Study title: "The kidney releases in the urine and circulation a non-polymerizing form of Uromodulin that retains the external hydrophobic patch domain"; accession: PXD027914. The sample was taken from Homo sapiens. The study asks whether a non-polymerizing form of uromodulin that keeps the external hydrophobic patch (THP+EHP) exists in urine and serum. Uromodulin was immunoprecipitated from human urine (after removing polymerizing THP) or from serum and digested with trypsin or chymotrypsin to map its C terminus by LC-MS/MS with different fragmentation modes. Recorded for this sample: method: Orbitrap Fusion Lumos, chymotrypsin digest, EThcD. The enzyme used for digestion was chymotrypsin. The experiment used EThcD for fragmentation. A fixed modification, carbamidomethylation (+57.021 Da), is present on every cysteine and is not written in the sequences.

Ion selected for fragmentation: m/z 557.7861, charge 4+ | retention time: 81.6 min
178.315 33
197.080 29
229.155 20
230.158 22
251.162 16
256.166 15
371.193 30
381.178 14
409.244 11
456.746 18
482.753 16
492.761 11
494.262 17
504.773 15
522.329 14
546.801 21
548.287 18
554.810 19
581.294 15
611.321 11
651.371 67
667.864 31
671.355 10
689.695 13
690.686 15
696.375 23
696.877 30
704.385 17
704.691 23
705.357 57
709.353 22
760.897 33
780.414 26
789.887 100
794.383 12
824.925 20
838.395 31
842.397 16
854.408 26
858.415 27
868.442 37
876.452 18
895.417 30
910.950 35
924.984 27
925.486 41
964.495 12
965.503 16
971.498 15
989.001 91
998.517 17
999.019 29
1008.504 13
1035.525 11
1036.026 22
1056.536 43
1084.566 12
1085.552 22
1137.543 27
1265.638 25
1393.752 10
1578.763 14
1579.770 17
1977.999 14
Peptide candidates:
1. TDFLSQEGLEKSPEEIRHL (confidence 99%)
Modified residues: none
Monoisotopic mass: 2227.1121 Da
Precursor mass error: +1.4 ppm
Share of listed intensity explained: 69%
Protein match: 3-mercaptopyruvate sulfurtransferase (MPST, P25325)
Organism: Homo sapiens
Neutral mass: 2227.115 Da
Matched peaks:
- y9(2+), 554.810
- y12(2+) +GLE, 704.385
- y15(2+) +SQE, 876.452
- y17(3+) +FL, 671.355
- z3 +RHL, 409.244
- z4 +I, 522.329
- z5 +E, 651.371
- z6 +E, 780.414
- z8 +SP, 964.495
- z8(2+), 482.753
- z9(2+) +K, 546.801
- z10(2+) +E, 611.321
- z11(2+) +L, 667.864
- z12(2+) +G, 696.375
- z13(2+) +E, 760.897
- z14(2+) +Q, 824.925
- z15(2+) +S, 868.442
- z16(2+) +L, 924.984
- z17(2+) +F, 998.517
- c3 +TDF, 381.178
- c4 +L, 494.262
- c5 +S, 581.294
- c6 +Q, 709.353
- c7 +E, 838.395
- c8 +G, 895.417
- c9 +L, 1008.504
- c10 +E, 1137.543
- c11 +K, 1265.638
- c14 +SPE, 1578.763
- c14(2+), 789.887
- c15(2+) +E, 854.408
- c16(2+) +I, 910.950
- c17(2+) +R, 989.001
- c18(3+) +H, 705.357
- z8+H, 965.503
- z12(2+) M+1, 696.877
- z16(2+) M+1, 925.486
- z17(2+) M+1, 999.019
- c14 M+1, 1579.770